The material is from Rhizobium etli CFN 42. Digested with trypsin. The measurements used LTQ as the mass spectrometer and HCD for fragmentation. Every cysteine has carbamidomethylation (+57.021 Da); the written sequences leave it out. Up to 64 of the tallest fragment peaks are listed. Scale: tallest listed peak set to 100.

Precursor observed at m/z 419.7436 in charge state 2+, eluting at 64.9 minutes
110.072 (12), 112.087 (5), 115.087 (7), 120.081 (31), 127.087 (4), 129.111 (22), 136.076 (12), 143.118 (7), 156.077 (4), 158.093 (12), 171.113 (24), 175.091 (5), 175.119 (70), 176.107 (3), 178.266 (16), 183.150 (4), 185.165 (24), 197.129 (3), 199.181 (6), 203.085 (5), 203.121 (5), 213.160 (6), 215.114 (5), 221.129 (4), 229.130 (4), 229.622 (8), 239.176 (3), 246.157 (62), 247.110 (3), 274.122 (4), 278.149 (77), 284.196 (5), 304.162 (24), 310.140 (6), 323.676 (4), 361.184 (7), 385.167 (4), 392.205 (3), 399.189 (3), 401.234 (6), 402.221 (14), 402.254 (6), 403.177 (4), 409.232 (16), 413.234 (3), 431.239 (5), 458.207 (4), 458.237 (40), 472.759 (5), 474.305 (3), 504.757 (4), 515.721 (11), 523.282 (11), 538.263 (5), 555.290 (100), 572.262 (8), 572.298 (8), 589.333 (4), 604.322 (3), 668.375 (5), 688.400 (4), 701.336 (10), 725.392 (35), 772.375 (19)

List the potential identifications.
IGLPPDAR
Assignment confidence: confident

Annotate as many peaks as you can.
imm(R-NH3) = 112.087; a_2 = 143.118; y_1-NH3 = 158.093; b_2 = 171.113; y_1 = 175.119; y_2-NH3 = 229.130; y_4++ = 229.622; y_2 = 246.157; y_5++ = 278.149; b_3 = 284.196; internal-PPD = 310.140; y_3 = 361.184; y_4 = 458.237; y_5-NH3 = 538.263; y_5 = 555.290; y_6 = 668.375; y_7 = 725.392